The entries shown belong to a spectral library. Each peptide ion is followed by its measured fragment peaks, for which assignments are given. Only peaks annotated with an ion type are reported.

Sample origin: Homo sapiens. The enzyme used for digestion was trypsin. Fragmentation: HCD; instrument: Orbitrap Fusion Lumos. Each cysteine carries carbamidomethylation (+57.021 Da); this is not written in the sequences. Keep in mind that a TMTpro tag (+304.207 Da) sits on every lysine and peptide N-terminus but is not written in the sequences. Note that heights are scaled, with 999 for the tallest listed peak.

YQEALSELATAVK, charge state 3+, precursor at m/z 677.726
136.076, 475 (immonium Y)
305.214, 159 (cleaved tag)
451.319, 999 (y1)
550.388, 960 (y2)
621.424, 309 (y3)
722.472, 385 (y4)
725.378, 316 (b3)
775.498, 116 (y5-H2O)
793.509, 145 (y5)
796.415, 661 (b4)
909.498, 477 (b5)
978.519, 105 (b6-H2O)
996.529, 111 (b6)
1125.572, 408 (b7)
Reliability: confident, 99%